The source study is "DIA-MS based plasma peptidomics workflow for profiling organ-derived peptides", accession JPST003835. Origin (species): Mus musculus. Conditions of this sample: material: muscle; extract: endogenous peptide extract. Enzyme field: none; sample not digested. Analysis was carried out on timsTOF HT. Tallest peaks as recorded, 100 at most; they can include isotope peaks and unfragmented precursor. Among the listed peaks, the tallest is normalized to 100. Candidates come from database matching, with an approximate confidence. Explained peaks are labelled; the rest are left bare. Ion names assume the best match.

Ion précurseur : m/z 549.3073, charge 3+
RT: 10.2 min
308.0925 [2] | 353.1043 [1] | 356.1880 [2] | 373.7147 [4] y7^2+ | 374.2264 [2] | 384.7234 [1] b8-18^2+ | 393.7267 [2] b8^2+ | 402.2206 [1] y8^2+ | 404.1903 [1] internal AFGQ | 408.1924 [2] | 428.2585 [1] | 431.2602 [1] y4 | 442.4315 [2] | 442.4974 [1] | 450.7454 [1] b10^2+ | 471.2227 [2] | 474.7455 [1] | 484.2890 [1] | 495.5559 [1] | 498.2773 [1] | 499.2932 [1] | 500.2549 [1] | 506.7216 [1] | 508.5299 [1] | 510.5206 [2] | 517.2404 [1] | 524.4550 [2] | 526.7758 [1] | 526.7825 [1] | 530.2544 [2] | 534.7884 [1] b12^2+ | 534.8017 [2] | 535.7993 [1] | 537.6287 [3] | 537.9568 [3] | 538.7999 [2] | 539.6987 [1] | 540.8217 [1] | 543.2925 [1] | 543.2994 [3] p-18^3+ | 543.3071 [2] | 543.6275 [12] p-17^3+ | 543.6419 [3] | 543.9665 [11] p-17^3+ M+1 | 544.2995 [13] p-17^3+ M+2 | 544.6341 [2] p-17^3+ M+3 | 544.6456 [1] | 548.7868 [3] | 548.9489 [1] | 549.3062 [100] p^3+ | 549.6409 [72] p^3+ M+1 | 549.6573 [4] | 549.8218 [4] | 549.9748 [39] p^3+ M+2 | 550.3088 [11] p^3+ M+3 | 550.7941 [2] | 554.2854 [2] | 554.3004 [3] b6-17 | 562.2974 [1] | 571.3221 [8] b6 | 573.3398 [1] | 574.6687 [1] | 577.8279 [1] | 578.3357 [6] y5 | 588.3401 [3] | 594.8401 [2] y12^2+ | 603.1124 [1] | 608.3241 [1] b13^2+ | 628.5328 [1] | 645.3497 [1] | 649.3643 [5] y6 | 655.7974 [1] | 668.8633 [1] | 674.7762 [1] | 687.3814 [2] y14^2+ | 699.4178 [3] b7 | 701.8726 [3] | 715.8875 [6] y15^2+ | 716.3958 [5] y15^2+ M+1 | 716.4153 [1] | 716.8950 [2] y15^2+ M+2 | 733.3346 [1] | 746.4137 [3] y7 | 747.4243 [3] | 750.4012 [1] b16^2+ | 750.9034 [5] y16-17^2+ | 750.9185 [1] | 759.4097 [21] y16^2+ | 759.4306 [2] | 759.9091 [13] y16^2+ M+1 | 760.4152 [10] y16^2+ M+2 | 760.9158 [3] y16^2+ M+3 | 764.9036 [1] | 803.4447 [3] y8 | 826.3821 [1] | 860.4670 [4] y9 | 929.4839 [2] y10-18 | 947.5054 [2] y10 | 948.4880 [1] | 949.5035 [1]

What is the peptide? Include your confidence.
KSGGQLKSGGPAFGQVK - 0.99

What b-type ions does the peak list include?
b6, b7, b8, b10, b12, b13 and b16.

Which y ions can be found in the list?
y4, y5, y6, y7, y8, y9, y10, y12, y14, y15 and y16.